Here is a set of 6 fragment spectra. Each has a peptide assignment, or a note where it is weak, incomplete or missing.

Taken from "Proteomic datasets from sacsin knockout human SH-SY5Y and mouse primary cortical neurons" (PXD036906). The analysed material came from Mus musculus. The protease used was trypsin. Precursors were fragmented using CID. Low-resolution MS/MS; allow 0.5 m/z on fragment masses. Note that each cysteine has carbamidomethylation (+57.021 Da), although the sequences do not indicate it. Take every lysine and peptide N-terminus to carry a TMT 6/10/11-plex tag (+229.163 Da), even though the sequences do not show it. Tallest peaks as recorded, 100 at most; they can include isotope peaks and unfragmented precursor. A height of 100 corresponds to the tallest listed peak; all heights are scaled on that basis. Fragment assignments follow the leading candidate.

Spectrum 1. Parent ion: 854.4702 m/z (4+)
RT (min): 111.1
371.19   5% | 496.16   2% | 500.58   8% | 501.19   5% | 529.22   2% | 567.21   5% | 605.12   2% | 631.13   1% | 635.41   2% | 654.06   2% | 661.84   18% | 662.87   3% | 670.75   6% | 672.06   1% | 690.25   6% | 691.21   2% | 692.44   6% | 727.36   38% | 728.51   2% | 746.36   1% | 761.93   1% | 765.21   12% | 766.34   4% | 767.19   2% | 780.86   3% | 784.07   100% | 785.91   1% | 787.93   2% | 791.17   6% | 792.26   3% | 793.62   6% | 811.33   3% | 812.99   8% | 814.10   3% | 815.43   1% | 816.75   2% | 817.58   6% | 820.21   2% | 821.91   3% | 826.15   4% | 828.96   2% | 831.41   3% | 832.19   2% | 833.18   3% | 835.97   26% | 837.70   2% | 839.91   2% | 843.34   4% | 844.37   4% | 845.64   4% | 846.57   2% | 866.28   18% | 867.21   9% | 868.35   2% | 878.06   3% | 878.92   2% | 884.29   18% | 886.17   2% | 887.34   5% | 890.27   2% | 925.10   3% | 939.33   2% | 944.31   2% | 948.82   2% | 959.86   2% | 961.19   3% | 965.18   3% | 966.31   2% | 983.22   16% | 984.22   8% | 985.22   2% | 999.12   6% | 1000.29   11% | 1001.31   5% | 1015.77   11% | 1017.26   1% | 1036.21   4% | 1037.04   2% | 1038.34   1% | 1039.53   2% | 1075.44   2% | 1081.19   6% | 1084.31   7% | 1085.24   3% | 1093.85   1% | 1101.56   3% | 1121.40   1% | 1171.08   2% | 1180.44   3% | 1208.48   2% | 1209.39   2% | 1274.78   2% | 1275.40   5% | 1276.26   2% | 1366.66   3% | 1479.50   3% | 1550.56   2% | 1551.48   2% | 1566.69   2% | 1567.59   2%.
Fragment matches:
371.19	y4
500.58	b8++
567.21	y6
661.84	b12-H2O++
727.36	b13++
765.21	y8
766.34	y8 M+1
784.07	b14++
866.28	y9
867.21	y9 M+1
887.34	b7
983.22	b8-NH3
984.22	b8-NH3 M+1
1000.29	b8
1001.31	b8 M+1
1566.69	b14
1567.59	b14 M+1
Interpretation: AMQAAGQIPATALLPTMTPDGLAVTPTPVPVVG
Confidence: 90%

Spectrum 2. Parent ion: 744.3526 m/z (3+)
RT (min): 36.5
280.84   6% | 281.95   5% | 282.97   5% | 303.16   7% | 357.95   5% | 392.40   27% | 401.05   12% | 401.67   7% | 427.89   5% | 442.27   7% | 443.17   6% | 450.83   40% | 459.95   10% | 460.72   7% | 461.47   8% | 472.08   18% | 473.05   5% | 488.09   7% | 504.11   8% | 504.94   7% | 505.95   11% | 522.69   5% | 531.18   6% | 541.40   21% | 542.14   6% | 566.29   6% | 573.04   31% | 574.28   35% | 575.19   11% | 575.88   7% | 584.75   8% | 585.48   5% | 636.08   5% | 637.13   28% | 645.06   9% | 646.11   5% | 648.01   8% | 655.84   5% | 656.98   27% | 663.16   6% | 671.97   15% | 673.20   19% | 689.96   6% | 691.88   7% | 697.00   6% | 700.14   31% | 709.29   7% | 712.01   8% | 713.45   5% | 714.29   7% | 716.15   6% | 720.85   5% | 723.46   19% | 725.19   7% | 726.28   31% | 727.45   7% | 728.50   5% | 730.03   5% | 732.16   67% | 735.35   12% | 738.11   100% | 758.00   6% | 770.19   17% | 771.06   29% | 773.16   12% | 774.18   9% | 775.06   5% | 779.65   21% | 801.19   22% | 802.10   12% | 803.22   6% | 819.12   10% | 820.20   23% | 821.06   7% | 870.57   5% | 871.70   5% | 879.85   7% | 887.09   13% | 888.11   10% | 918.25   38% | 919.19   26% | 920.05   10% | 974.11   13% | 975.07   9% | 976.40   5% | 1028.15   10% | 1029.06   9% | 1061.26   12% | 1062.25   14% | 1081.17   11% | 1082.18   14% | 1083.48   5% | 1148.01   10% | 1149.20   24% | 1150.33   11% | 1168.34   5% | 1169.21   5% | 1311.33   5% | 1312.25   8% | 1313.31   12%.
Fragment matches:
472.08	y3
473.05	y3 M+1
531.18	y9++
541.40	b9++
573.04	y4
574.28	y10++
584.75	b10++
645.06	b5
646.11	b5 M+1
671.97	b12++ or y5
732.16	b6
770.19	b14-H2O++
773.16	y6
779.65	b14++
801.19	b7-H2O
802.10	b7-H2O M+1
819.12	b7
887.09	y7
918.25	b8
919.19	b8 M+1
1028.15	b18++
1061.26	y9
1168.34	b10
1311.33	y11
Interpretation: GSSPSSSVYSSSNTVTCHR picked at isotope +2
Confidence: 98%

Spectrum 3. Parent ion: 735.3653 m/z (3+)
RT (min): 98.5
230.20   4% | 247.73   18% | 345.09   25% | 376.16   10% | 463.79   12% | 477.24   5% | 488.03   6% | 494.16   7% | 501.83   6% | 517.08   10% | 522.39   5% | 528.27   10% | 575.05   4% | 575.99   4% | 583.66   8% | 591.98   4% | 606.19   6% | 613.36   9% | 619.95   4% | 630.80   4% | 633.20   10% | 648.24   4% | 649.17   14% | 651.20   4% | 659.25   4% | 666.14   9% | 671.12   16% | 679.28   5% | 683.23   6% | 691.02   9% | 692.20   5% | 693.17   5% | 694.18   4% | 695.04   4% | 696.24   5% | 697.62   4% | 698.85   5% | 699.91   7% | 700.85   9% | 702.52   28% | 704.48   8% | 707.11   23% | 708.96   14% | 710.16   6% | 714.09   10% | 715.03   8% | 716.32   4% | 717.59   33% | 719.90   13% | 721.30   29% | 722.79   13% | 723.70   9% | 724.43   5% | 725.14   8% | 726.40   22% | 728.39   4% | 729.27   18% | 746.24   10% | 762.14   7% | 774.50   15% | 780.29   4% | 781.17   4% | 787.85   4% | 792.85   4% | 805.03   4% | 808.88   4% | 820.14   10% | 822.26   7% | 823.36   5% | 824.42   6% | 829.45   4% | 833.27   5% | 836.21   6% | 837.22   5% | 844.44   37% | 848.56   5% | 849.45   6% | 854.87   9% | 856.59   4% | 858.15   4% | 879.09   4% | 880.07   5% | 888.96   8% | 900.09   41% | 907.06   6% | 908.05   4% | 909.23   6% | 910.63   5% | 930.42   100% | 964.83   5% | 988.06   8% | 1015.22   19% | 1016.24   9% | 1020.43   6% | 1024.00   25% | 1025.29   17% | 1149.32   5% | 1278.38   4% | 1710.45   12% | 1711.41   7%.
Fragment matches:
247.73	y3++
345.09	b1
463.79	y7++
477.24	y3-NH3
494.16	y3
517.08	b3
528.27	y8++
648.24	y5-H2O
649.17	y10++ or y5-NH3
666.14	y5
704.48	b11-H2O++
721.30	b5
729.27	precursor-H2O+++
820.14	b6
844.44	y14++
930.42	y16++
1015.22	b16++
1020.43	b8
1278.38	b10
Interpretation: N[Deamidated]GDGFVSLEEFLGDYRR
Confidence: 99%

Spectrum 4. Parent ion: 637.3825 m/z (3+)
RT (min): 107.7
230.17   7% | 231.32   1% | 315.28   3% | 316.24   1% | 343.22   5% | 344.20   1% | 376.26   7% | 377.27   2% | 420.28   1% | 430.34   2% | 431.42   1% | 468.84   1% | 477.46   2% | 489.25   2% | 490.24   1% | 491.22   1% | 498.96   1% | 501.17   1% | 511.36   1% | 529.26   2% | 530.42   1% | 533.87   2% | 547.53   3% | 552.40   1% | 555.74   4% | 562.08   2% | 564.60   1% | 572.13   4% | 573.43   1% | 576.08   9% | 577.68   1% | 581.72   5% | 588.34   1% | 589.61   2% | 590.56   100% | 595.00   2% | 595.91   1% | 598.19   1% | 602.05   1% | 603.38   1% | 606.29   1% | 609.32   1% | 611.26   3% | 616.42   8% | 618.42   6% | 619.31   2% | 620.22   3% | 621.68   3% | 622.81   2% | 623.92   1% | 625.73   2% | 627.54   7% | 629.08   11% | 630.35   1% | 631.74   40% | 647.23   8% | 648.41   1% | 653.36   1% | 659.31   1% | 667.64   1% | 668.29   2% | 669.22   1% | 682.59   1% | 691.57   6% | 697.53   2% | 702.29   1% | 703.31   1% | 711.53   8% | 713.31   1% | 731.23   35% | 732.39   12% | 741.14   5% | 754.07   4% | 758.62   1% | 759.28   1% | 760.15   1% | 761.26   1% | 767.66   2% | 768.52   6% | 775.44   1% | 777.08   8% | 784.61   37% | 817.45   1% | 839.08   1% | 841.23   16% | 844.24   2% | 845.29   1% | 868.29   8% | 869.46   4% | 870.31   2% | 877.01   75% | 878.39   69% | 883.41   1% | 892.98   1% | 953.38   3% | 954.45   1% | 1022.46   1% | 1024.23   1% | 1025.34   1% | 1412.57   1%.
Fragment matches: none made
Interpretation: unassigned

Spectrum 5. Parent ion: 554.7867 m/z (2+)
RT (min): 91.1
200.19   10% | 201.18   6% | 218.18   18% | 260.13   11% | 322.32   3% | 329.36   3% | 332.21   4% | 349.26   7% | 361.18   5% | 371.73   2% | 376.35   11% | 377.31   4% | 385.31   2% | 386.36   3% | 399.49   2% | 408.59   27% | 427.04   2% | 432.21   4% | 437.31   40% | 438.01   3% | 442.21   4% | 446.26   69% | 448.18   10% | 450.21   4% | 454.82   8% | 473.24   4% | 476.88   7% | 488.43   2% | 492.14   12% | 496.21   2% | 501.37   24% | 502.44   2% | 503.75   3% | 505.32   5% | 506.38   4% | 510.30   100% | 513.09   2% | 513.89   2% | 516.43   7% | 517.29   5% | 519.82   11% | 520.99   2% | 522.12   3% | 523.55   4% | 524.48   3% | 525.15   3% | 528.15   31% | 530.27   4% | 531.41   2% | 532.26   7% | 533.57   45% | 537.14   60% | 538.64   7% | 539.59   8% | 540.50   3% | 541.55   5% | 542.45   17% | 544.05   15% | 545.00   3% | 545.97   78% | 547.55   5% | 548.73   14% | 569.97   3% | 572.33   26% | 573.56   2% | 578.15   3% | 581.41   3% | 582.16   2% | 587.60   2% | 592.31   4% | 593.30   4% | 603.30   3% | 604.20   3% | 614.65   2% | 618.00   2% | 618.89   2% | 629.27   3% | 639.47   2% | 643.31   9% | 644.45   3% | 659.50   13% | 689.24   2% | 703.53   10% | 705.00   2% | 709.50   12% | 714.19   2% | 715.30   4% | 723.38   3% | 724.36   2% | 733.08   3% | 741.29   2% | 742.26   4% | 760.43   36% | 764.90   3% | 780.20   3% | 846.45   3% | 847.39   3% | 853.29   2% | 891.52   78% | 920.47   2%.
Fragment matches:
200.19	y2-H2O
218.18	y2
329.36	b1
349.26	y3
386.36	b2
432.21	y4-H2O
450.21	y4
537.14	y5
545.97	precursor-H2O++
572.33	b3
659.50	b4
723.38	y6
760.43	b5
891.52	b6
Interpretation: VGWSTMQA
Confidence: 99%

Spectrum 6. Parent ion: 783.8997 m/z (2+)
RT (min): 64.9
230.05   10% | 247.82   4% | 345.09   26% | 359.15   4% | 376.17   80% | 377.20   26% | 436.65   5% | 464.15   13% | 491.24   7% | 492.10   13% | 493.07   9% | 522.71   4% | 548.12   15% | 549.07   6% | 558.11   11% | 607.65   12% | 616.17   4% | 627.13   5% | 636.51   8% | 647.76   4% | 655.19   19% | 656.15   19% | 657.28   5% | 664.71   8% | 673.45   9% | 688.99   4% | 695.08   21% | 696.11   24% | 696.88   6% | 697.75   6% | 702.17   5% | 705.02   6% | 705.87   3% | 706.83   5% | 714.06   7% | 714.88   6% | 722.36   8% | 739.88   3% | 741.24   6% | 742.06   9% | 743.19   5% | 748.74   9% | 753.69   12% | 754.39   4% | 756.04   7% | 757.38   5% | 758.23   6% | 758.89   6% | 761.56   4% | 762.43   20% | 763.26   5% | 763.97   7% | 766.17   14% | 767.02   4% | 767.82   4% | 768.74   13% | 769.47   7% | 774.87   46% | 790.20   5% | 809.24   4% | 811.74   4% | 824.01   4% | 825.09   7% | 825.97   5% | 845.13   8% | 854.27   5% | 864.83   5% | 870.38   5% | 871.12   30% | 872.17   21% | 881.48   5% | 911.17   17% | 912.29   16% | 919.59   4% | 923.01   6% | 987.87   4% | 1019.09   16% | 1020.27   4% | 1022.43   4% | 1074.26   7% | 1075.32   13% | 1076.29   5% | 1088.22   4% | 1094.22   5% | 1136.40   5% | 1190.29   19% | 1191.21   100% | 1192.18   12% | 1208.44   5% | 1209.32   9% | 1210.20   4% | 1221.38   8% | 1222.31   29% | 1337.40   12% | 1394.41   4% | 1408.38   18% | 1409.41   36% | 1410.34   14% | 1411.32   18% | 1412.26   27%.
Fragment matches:
345.09	b1
359.15	y1-NH3
376.17	y1
377.20	y1 M+1
464.15	a2
491.24	y2
492.10	b2
548.12	y3
549.07	y3 M+1
627.13	a3
655.19	b3
695.08	y4
742.06	b4
743.19	b4 M+1
871.12	b5
872.17	b5 M+1
911.17	y6
1074.26	y7
1075.32	b7
1076.29	b7 M+1
1190.29	b8
1221.38	y8
Interpretation: DFYSEFGDK picked at isotope +1
Confidence: 99%